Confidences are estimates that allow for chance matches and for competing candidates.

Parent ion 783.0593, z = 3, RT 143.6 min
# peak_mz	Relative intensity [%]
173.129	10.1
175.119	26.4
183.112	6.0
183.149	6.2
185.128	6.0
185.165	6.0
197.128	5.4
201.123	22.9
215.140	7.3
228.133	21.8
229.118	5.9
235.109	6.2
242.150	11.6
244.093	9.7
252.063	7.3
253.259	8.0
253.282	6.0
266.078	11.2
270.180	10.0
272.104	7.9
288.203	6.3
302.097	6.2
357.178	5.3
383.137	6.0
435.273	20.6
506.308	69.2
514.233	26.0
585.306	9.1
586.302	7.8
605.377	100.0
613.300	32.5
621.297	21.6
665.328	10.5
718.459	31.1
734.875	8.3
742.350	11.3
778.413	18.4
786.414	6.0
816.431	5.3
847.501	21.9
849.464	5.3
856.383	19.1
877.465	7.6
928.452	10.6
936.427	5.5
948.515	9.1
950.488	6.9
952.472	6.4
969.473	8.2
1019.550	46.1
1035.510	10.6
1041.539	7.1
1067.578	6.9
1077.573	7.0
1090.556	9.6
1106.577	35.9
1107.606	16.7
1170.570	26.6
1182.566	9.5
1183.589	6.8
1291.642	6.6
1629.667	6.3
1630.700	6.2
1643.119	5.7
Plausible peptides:
- C[Pyro-carbamidomethyl]KELVENISNASGDEIVAFLR (75%)
- something else (25%)
Precursor neutral mass: 2346.156 Da
Labelled peaks: {"y1": 175.119, "y2": 288.203, "y3": 435.273, "y4": 506.308, "y5": 605.377, "y6": 718.459, "y7": 847.501, "y9": 1019.550, "y10": 1106.577, "b2": 272.104, "b4": 514.233, "b5": 613.300, "b6": 742.350, "b7": 856.383, "b8": 969.473, "b11^2": 621.297, "b3-18": 383.137, "a5": 585.306, "IS-28 internal": 173.129, "IS-18 internal": 183.112, "IS internal": 201.123, "NI internal": 228.133, "VE internal": 229.118, "EN internal": 244.093, "GDE internal": 302.097, "ENI internal": 357.178}

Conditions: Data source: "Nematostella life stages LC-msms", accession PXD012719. The sample material stems from Nematostella vectensis. The peptides come from proteins digested with trypsin. The peptide ions were fragmented by HCD; the mass spectrometer was Q Exactive.